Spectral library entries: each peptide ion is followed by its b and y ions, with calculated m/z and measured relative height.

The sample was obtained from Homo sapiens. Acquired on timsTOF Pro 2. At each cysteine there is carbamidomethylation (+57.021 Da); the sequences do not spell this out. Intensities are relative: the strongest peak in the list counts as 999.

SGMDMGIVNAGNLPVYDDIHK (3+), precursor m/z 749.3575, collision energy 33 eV
284.172;610 <y2>, 391.128;248 <b4>, 445.224;742 <y7++>, 493.751;760 <y8++>, 512.283;424 <y4>
522.169;221 <b5>, 579.190;407 <b6>, 607.314;186 <y10++>, 635.825;530 <y11++>, 671.344;699 <y12++>
692.274;999 <b7>, 728.365;601 <y13++>, 777.899;893 <y14++>, 790.373;566 <y6>, 791.343;212 <b8>
862.952;521 <y16++>, 889.441;539 <y7>, 928.472;398 <y17++>, 985.986;442 <y18++>, 986.494;433 <y8>
1099.578;88 <y9>, 1147.487;416 <b12>, 1260.571;336 <b13>

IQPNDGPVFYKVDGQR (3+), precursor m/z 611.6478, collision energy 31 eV
242.150;45 <b2>, 351.698;37 <y6++>, 360.199;104 <y3>, 433.230;38 <y7++>, 475.226;53 <y4>
506.764;40 <y8++>, 568.273;61 <b5>, 574.294;41 <y5>, 604.825;29 <y10++>, 625.294;25 <b6>
633.336;83 <y11++>, 690.849;41 <y12++>, 702.389;44 <y6>, 722.347;18 <b7>, 737.372;14 <b13++>
747.870;71 <y13++>, 796.397;999 <y14++>, 860.426;33 <y15++>, 865.453;29 <y7>, 1012.521;32 <y8>
1111.589;32 <y9>, 1208.642;57 <y10>, 1265.664;27 <y11>, 1380.691;15 <y12>

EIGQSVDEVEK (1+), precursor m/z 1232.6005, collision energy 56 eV
515.246;109 <b5>, 619.293;478 <y5>, 718.362;565 <y6>, 729.341;500 <b7>, 805.394;999 <y7>
858.384;782 <b8>, 957.452;869 <b9>, 990.474;456 <y9>, 1086.495;402 <b10>

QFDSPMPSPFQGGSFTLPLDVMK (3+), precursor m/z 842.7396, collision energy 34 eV
276.134;429 <b2>, 278.153;503 <y2>, 351.696;537 <y6++>, 478.193;239 <b4>, 492.249;83 <y4>
575.246;231 <b5>, 696.863;603 <y13++>, 702.385;702 <y6>, 706.286;793 <b6>, 803.339;314 <b7>
815.470;503 <y7>, 818.924;512 <y15++>, 890.371;438 <b8>, 910.966;479 <y17++>, 916.517;999 <y8>
1025.013;371 <y19++>, 1063.586;231 <y9>, 1134.492;272 <b10>, 1150.618;206 <y10>, 1207.639;190 <y11>
1262.551;586 <b11>, 1264.661;99 <y12>

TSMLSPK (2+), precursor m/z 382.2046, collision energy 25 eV
244.166;636 <y2>, 320.127;96 <b3>, 331.198;408 <y3>, 444.282;427 <y4>, 520.244;212 <b5>
575.322;999 <y5>, 662.354;848 <y6>

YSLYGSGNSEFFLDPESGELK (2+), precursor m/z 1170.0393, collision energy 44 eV
364.187;377 <b3>, 527.250;802 <b4>, 584.271;737 <b5>, 759.388;802 <y7>, 874.415;720 <y8>
987.499;999 <y9>, 1134.568;180 <y10>, 1205.511;540 <b11>, 1281.636;442 <y11>

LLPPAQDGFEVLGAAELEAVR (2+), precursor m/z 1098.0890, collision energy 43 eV
227.175;878 <b2>, 345.224;151 <y3>, 620.377;681 <b6>, 716.394;348 <y6>, 735.404;954 <b7>
858.468;409 <y8>, 915.489;636 <y9>, 1028.573;833 <y10>, 1127.642;575 <y11>, 1167.604;999 <b11>
1408.747;197 <b14>

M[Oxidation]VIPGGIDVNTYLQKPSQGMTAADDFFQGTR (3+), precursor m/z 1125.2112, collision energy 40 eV
247.111;567 <b2>, 360.195;999 <b3>, 457.248;737 <b4>, 461.247;517 <y4>, 514.269;178 <b5>
608.315;542 <y5>, 684.375;719 <b7>, 755.383;381 <y6>, 870.410;322 <y7>, 928.933;677 <y17++>
1056.474;237 <y9>, 1113.561;93 <b11>, 1228.559;119 <y11>, 1345.629;288 <y24++>, 1389.708;593 <b13>
1507.719;339 <y28++>, 1564.261;339 <y29++>

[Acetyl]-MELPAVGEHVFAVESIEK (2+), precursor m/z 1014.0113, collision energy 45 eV
303.101;337 <b2>, 416.185;686 <b3>, 513.238;855 <b4>, 584.275;470 <b5>, 605.314;999 <y5>
683.343;541 <b6>, 704.383;361 <y6>, 869.407;373 <b8>, 922.488;759 <y8>, 1006.466;614 <b9>
1021.556;313 <y9>, 1344.679;120 <y12>, 1422.709;590 <b13>

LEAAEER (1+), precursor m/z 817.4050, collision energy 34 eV
304.162;843 <y2>, 314.171;624 <b3>, 385.208;364 <b4>, 504.241;614 <y4>, 514.251;770 <b5>
575.278;999 <y5>, 643.293;552 <b6>, 704.321;531 <y6>